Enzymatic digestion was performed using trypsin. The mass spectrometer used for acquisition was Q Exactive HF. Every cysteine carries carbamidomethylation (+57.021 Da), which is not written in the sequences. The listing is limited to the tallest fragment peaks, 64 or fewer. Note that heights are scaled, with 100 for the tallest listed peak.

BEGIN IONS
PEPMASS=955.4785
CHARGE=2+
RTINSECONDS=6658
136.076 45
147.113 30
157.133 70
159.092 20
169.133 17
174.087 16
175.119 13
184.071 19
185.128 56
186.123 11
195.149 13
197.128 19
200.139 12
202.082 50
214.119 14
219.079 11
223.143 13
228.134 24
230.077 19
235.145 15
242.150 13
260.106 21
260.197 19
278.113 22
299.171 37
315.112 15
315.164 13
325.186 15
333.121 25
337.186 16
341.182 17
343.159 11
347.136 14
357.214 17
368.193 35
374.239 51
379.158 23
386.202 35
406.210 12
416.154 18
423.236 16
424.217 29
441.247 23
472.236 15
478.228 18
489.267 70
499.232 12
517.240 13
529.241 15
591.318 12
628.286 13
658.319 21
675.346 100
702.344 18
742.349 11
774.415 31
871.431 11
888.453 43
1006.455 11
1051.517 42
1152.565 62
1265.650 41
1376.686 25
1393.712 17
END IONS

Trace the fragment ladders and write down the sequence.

A precursor at m/z 955.4785 with charge 2+ means a neutral mass of 1908.942 Da.

The y series goes from the C-terminus, and its starting value is water plus a proton (19.018):
y1 147.113: +128.095 = K
y2 260.197: +113.084 = L/I
y3 374.239: +114.042 = N
y4 489.267: +115.028 = D
y5 675.346: +186.079 = W
y6 774.415: +99.069 = V
y7 888.453: +114.038 = N
y8 1051.517: +163.064 = Y
y9 1152.565: +101.048 = T
y10 1265.650: +113.085 = L/I
y11 1393.712: +128.062 = Q
From: last y ion; to: whole peptide (MH+); difference: 516.24 = a stretch that the mass alone does not identify

For the b series, read from the N-terminus and start from a proton (1.007):
b2 185.128: +184.121 = perhaps A + L/I (order unknown)
b3 299.171: +114.043 = N
b4 386.202: +87.031 = S
b5 517.240: +131.038 = M

Sequence with mass gaps: <184.121>NSMQLTYNVWDNLK. Any L could be I.

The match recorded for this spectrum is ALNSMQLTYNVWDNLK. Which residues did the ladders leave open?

- AL: calculated 184.121, observed 184.121
Whole peptide: calculated 1908.940 Da, measured 1908.942.

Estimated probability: 99%
Matched peaks:
136.076	immonium Y
147.113	y1
157.133	a2
159.092	immonium W
174.087	int(NS-CO)
184.071	int(NS-H2O)
185.128	b2
186.123	int(NV-CO)
200.139	int(LN-CO)
202.082	int(NS)
214.119	int(NV)
219.079	int(SM)
228.134	int(LN)
230.077	int(DN)
242.150	int(QL)
260.106	int(MQ)
260.197	y2
278.113	int(YN)
299.171	b3
315.112	int(NSM-H2O)
315.164	int(LNS)
333.121	int(NSM)
343.159	int(DNL)
347.136	int(SMQ)
357.214	y3-NH3
368.193	b4-H2O
374.239	y3
379.158	int(TYN)
386.202	b4
416.154	int(WDN)
472.236	y4-NH3
478.228	int(TYNV)
489.267	y4
499.232	b5-H2O
517.240	b5
529.241	int(WDNL)
658.319	y5-NH3
675.346	y5
774.415	y6
871.431	y7-NH3
888.453	y7
1051.517	y8
1152.565	y9
1265.650	y10
1376.686	y11-NH3
1393.712	y11